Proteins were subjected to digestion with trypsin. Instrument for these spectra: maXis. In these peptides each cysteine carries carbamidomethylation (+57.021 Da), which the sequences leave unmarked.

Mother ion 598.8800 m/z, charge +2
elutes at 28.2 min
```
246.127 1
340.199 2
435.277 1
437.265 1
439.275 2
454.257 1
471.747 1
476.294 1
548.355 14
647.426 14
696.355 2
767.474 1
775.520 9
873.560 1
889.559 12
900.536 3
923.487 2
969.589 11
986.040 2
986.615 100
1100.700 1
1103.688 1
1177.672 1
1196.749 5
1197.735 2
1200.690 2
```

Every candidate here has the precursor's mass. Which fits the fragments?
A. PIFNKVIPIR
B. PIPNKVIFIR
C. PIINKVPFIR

Answer: B (PIPNKVIFIR). Matched ions (b and y): 1 for A, 6 for B and 3 for C.

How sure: near certain
Peak labels:
340.20 → internal PNK
435.28 → y3
548.36 → y4
647.43 → y5
775.52 → y6
889.56 → y7
969.59 → y8-NH3
986.62 → y8
1196.75 → prec